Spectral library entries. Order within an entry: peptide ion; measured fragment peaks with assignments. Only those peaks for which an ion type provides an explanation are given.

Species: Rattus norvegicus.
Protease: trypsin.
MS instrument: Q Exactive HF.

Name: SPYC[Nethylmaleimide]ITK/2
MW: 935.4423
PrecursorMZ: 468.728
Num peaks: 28
70.066 100 Imm-P
74.061 9 Imm-T
84.081 19 Imm-K-17
86.097 47 Imm-L/I
129.102 72 y1-18
130.086 15 y1-17
136.075 80 Imm-Y
147.112 22 y1
157.097 60 a2
185.091 20 b2
197.128 5 internal-IT-18
215.137 3 internal-IT
230.149 6 y2-18
233.128 15 internal-PY-28
248.160 27 y2
261.123 7 internal-PY
314.152 5 internal-C[Nethylmaleimide]I-28
342.148 2 internal-C[Nethylmaleimide]I
361.243 9 y3
364.131 5 internal-YC[Nethylmaleimide]-28
392.125 13 internal-YC[Nethylmaleimide]
425.212 52 y6^2
443.195 3 internal-C[Nethylmaleimide]IT
489.179 8 internal-PYC[Nethylmaleimide]
505.208 3 internal-YC[Nethylmaleimide]I
589.302 22 y4
752.363 37 y5
849.409 4 y6
ID confidence: 99%

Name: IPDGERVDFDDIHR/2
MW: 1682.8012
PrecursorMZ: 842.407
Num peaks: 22
158.091 8 y1-17
175.119 85 y1
183.148 8 a2
425.260 53 y3
540.283 36 y4
586.786 8 y9^2
655.306 7 y5
679.825 100 y11^2
728.337 8 y12-18^2
728.819 14 y12-17^2
737.338 10 y12^2
737.839 10 y12^2 M+1
777.365 9 y13-17^2
802.375 22 y6
833.400 29 precursor-18^2
833.899 36 precursor-17^2
882.418 21 b8
917.405 11 y7
1016.465 11 y8
1144.527 34 b10
1259.555 46 b11
1509.671 19 b13
ID confidence: 99%

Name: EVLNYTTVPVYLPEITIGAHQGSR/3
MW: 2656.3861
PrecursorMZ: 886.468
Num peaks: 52
197.128 17 internal-VP
199.108 2 internal-PE-28
201.123 20 a2
211.107 5 b2-18
227.102 6 internal-PE
228.134 12 internal-LN
229.117 17 b2
250.118 3 internal-NY-28
278.113 5 internal-NY
296.197 2 internal-VPV
319.170 3 y3
324.191 4 b3-18
327.202 2 internal-VLN
340.186 4 internal-LPE
342.202 4 b3
360.191 38 internal-PVY
391.197 2 internal-LNY
438.234 4 b4-18
439.219 3 b4-17
447.226 6 y4
456.245 4 b4
473.275 13 internal-PVYL
584.293 5 y5
601.296 8 b5-18
619.304 5 b5
633.333 17 y12^2
655.315 3 y6
689.875 4 y13^2
690.383 4 y13^2 M+1
699.369 2 internal-PVYLPE
702.347 2 b6-18
703.332 2 b6-17
712.347 17 y7
771.409 5 y14^2
803.398 2 b7-18
804.387 2 b7-17
825.431 8 y8
869.466 20 y16^2
902.458 3 b8-18
918.998 2 y17^2
919.501 3 y17^2 M+1
920.466 3 b8
926.477 17 y9
1039.566 7 y10
1168.597 4 y11
1247.650 2 y12-18
1248.638 4 y12-17
1265.657 100 y12
1378.745 12 y13
1541.804 10 y14
1640.866 2 y15
1737.931 19 y16
ID confidence: 99%

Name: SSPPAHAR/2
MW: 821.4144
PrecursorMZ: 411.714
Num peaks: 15
70.066 100 Imm-P
110.071 5 Imm-H
112.087 3 Imm-R-17
158.092 2 y1-17
175.119 15 y1
227.630 1 y4^2
229.129 1 y2-17
246.155 4 y2
272.124 2 b3
341.181 1 a4
366.187 3 y3-17
369.176 3 b4
383.215 6 y3
437.224 1 y4-17
454.252 18 y4
ID confidence: 85%